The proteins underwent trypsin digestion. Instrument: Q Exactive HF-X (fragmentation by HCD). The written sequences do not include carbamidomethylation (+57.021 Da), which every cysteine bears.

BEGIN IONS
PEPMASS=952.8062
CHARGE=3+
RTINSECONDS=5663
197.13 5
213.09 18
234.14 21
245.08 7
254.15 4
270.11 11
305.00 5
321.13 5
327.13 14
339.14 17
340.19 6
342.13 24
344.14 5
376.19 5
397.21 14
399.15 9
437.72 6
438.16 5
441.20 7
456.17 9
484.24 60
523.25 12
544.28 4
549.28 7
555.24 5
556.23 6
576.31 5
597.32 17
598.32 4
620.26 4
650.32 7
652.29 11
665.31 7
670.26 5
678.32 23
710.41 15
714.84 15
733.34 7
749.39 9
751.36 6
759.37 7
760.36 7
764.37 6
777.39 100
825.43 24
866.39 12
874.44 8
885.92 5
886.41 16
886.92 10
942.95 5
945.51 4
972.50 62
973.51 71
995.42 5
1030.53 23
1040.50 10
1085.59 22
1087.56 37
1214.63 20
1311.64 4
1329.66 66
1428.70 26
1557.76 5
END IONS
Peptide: NSHPIEVPVGGPDEVDEIFDLISYSK
Match probability: 99%
Mods: none; Matched intensity: 88%
Annotation: 197.13 is int VP | 213.09 is int PD | 234.14 is y2+ | 245.08 is int DE | 254.15 is int PVG | 270.11 is int GPD | 321.13 is b3-H2O+ | 327.13 is int GGPD | 339.14 is b3+ | 340.19 is int PIE | 342.13 is int PDE | 344.14 is int DEV | 376.19 is int IFD | 397.21 is y3+ | 399.15 is int GPDE | 437.72 is b8++ | 441.20 is int PDEV | 484.24 is y4+ | 523.25 is int PVGGPD | 544.28 is b11++ | 549.28 is b5+ | 597.32 is y5+ | 650.32 is b13++ | 678.32 is b6+ | 710.41 is y6+ | 714.84 is b14++ | 749.39 is a7+ | 759.37 is b7-H2O+ | 760.36 is b7-NH3+ | 764.37 is b15++ | 777.39 is b7+ | 825.43 is y7+ | 874.44 is b8+ | 886.41 is b17++ | 942.95 is b18++ | 972.50 is y8+ | 973.51 is b9+ | 1030.53 is b10+ | 1040.50 is y19++ | 1085.59 is y9+ | 1087.56 is b11+ | 1214.63 is y10+ | 1311.64 is y11-H2O+ | 1329.66 is y11+ | 1428.70 is parent++ | 1557.76 is y13+